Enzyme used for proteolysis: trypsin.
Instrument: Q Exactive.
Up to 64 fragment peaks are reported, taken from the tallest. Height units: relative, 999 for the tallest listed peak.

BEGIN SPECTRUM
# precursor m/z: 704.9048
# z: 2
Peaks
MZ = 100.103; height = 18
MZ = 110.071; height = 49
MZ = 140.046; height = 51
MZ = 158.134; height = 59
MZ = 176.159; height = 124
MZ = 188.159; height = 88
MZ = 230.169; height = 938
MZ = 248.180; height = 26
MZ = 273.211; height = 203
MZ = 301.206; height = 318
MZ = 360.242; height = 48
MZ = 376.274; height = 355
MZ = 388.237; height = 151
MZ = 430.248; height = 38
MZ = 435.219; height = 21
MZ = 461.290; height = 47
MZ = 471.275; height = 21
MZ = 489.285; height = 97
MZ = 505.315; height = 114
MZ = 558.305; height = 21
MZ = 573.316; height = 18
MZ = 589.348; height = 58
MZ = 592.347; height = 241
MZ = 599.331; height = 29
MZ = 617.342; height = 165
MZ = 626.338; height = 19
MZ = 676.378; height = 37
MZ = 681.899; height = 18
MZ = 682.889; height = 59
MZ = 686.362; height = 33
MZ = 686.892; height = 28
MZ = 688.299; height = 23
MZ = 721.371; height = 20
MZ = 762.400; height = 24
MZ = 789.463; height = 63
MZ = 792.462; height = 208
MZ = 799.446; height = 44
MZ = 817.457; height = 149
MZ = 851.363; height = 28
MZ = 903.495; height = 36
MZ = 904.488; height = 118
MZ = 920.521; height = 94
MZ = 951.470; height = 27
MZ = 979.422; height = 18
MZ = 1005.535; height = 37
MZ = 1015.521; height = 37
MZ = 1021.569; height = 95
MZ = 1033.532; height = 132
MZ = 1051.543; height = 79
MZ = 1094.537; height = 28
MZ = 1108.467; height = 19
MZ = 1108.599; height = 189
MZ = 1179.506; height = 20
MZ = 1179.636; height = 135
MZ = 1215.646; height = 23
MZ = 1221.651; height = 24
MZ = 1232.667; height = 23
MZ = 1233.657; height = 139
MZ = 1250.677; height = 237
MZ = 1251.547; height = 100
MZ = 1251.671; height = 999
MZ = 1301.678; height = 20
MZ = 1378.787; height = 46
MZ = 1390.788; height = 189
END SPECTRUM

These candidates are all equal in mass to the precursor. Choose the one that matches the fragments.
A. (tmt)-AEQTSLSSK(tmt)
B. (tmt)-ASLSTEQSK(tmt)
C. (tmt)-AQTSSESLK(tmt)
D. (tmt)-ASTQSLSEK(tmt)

D, which is (tmt)-ASTQSLSEK(tmt). b and y ions with a match: 6 for A, 6 for B, 6 for C and 14 for D.

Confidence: 0.99
Matched peaks: 230.17 tag ion, 273.21 a1, 301.21 b1, 360.24 a2, 376.27 y1, 388.24 b2, 461.29 a3, 471.28 b3-H2O, 489.29 b3, 505.32 y2, 589.35 a4, 592.35 y3, 599.33 b4-H2O, 617.34 b4, 686.36 b5-H2O, 789.46 a6, 792.46 y5, 799.45 b6-H2O, 817.46 b6, 903.50 y6-NH3, 904.49 b7, 920.52 y6, 1005.54 a8, 1015.52 b8-H2O, 1021.57 y7, 1033.53 b8, 1108.60 y8